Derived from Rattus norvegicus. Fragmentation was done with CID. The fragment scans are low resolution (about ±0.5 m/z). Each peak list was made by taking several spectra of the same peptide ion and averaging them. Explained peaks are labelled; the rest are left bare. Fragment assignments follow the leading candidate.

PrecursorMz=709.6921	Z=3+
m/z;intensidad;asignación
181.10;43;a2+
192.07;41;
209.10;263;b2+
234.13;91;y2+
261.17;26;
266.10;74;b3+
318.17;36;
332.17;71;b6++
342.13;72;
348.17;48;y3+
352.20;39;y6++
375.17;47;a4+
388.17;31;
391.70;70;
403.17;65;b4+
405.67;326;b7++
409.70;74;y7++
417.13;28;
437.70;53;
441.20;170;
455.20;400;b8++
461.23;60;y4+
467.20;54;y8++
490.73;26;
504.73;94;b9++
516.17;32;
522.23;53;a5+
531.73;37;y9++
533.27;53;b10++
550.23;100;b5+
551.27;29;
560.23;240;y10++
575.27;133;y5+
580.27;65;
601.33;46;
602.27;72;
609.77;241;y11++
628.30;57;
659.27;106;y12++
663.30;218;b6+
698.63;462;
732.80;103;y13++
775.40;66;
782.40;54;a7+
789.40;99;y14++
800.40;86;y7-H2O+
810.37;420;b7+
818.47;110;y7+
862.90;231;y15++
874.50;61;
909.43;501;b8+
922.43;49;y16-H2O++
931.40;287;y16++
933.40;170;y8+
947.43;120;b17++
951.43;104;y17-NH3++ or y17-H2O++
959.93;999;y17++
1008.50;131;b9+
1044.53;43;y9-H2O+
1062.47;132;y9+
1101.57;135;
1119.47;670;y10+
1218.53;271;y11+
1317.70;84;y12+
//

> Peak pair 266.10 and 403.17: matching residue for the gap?
The two peaks differ by 137.07; this matches histidine (H), residue mass 137.06.

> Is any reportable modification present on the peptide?
No reportable modification.

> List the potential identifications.
AHGHFLFVVGEDDKNLNSK
Chance of being right: 99%